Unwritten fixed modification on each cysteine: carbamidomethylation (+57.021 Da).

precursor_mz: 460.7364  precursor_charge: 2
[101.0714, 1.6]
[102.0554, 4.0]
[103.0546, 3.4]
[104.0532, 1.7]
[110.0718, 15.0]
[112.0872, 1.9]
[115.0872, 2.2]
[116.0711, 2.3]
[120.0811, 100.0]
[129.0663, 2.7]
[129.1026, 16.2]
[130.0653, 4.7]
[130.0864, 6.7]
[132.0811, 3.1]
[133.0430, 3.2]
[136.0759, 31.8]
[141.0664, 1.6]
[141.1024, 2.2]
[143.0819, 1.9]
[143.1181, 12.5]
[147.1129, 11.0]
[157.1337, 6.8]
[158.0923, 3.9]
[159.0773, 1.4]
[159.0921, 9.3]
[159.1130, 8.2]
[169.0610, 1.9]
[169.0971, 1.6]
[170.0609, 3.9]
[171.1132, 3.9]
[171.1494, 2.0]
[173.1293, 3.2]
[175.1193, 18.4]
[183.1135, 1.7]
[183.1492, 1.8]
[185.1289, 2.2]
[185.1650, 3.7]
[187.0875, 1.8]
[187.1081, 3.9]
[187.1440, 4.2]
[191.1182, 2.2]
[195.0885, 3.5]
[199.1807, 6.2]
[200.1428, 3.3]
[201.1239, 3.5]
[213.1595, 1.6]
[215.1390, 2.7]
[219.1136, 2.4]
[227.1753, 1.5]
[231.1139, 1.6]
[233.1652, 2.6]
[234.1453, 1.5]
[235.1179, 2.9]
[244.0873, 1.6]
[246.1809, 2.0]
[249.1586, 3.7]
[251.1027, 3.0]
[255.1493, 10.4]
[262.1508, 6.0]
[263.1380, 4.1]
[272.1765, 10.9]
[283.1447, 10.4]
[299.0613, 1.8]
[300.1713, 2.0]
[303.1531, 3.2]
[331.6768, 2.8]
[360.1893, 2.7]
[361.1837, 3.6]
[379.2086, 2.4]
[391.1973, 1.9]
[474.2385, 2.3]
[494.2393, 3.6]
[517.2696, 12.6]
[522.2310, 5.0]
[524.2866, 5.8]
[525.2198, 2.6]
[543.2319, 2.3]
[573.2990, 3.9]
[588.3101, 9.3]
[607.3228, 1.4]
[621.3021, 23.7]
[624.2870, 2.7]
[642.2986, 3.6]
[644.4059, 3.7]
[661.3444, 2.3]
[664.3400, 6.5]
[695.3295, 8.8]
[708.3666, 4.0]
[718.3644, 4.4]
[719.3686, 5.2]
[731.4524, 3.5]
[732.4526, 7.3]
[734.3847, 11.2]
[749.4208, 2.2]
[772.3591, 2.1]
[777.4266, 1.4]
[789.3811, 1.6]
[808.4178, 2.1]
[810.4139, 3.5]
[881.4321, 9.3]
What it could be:
  WLVMESR: 0.99
Modifications: none
Molecular formula: C41H65N11O11S
Monoisotopic mass: 919.4586 Da
Precursor mass error: -0.4 ppm
Share of listed intensity explained: 17%
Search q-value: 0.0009
Explained peaks:
  102.06 imm E
  104.05 imm M
  112.09 imm R-NH3
  158.09 y1-NH3
  159.09 imm W
  175.12 y1
  262.15 y2
  272.18 a2
  300.17 b2
  391.20 y3
  522.23 y4
  621.30 y5
  734.38 y6

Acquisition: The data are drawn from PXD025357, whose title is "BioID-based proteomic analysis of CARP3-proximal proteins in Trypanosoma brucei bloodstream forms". Organism: Trypanosoma brucei. Recorded for this sample: material: cells; time: bloodstream form. Digested with trypsin. The instrument in this experiment was Q Exactive. Processing: isotope clusters collapsed and converted to charge 1; other peaks left as measured.